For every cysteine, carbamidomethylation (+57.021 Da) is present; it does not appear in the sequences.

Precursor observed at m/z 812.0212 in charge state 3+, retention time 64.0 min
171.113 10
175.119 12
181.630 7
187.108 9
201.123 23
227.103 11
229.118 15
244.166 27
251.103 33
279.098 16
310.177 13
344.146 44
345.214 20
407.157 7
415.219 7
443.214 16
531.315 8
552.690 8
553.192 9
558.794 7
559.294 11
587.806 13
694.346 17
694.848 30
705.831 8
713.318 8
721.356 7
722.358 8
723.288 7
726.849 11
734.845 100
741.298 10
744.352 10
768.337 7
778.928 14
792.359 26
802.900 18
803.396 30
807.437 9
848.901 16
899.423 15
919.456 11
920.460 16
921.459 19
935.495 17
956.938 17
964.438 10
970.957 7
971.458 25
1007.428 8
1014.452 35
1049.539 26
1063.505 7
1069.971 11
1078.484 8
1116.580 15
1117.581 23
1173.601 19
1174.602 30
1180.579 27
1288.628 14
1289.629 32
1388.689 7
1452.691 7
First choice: DYQDDTLDPYSGEDRFSAPSR
How sure: probable
PTMs: none
Calculated mass: 2433.0357 Da
Error: +2.5 ppm
Explained intensity: 28%
Backbone bonds with an ion: 8 of 20
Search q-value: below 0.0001
Precursor neutral mass: 2433.042 Da
Residues whose order the peaks leave open: D1-Y2, P9-S20
What each peak is:
734.845: y13++
1014.452: y18++
251.103: a2
792.359: y14++
956.938: y17++
848.901: y15++
279.098: b2
899.423: y16++
175.119: y1
1069.971: y19-NH3++
1078.484: y19++
407.157: b3

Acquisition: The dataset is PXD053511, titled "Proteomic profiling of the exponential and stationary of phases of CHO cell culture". The sample material stems from Cricetulus griseus. Sample details: strain: CHO-K1GS (non-antibody producing); material: cell pellet; medium: CD FortiCHO with 4 mM L-glutamine; treatment: cycloheximide before harvest; dose: 100 µg/ml for 5 min; time: 96 h (exponential phase). Proteins were cut into peptides with trypsin. Recorded with HCD fragmentation (instrument: Orbitrap Eclipse).